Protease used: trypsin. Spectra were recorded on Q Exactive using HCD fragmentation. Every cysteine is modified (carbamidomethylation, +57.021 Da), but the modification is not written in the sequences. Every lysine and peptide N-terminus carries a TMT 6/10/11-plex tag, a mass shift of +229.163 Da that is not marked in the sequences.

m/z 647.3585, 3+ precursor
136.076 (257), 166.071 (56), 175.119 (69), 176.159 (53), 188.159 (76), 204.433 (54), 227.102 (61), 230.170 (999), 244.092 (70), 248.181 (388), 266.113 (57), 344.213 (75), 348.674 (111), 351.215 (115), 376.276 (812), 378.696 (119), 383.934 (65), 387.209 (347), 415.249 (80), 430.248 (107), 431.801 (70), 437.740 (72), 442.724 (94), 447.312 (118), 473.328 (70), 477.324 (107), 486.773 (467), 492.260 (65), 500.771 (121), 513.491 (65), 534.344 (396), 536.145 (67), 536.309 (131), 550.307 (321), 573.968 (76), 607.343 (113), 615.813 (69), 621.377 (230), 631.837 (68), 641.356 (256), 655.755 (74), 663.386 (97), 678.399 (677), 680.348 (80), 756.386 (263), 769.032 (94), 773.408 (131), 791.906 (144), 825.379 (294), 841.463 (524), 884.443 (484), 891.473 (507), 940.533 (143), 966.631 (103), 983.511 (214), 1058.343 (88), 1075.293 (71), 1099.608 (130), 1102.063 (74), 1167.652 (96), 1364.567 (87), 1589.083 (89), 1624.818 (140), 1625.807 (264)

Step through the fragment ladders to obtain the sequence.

For the precursor at m/z 647.3585 in charge state 3+, the neutral mass is 1939.054 Da.

For the y series, read from the C-terminus and start from water plus a proton (19.018):
y1 376.276: +357.258 = K(+229.16)
y2 477.324: +101.048 = T
y3 534.344: +57.020 = G
y4 621.377: +87.033 = S
y5 678.399: +57.022 = G
y6 841.463: +163.064 = Y
y7 940.533: +99.070 = V
y9 1167.652: +227.119 = maybe A + R, or L/I + N, or Q + V; order not shown
Between the last y ion and the whole peptide (MH+): 772.41 = residues left unassigned

Start at 1.007 (a proton) and follow the b series from the N-terminus:
b1 344.213: +343.206 = N with the terminal +229.16
b2 415.249: +71.036 = A
b? 773.408: +358.159 = residues left unassigned
b? 1099.608: +326.200 = residues left unassigned

These steps get as far as NA(358.159 Da)(227.119 Da)VYGSGTK, leaving the gaps open.

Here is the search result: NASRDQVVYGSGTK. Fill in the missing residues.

SRD weighs 358.160, for the gap of 358.159.
QV weighs 227.127, for the gap of 227.119.
The peptide's calculated mass is 1939.053 Da.

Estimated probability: 99%
Identified fragments:
136.076: immonium Y
230.170: whole tag
244.092: int DQ
344.213: b1
376.276: y1
378.696: b5-NH3²⁺
387.209: b5²⁺
415.249: b2
442.724: b6-NH3²⁺
477.324: y2
492.260: b7-NH3²⁺
500.771: b7²⁺
534.344: y3
550.307: b8²⁺
621.377: y4
631.837: b9²⁺
641.356: precursor-H2O³⁺
678.399: y5
756.386: b5-NH3
773.408: b5
841.463: y6
884.443: b6-NH3
940.533: y7
983.511: b7-NH3
1099.608: b8
1167.652: y9